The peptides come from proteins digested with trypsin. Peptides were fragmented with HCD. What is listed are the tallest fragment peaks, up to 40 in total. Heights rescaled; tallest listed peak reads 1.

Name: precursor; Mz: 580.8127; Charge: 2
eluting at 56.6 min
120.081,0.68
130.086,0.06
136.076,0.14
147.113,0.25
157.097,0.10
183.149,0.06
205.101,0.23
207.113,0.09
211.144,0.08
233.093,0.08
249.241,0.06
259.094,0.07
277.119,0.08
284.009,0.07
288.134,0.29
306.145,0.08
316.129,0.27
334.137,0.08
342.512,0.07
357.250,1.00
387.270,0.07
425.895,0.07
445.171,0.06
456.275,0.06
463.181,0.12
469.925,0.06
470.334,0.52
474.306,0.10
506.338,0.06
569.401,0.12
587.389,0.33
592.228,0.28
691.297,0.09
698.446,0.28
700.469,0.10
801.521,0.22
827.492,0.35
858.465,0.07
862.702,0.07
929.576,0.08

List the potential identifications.
[+42.0106]-GSFEEVLPLK
Posterior probability: 0.99
Competing matches: none

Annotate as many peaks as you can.
357.250 y3, 120.081 Imm-F, 470.334 y4, 827.492 y7, 592.228 b5, 698.446 y6, 316.129 b3-18, 147.113 y1, 569.401 y5, 463.181 b4, 691.297 b6, 211.144 internal-LP, 306.145 a3, 334.137 b3, 277.119 internal-FE, 259.094 internal-EE, 183.149 internal-LP-28, 445.171 b4-18, 130.086 y1-17

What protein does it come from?
Ras-related and estrogen-regulated growth inhibitor (RERG, Q96A58), residues 90 to 99.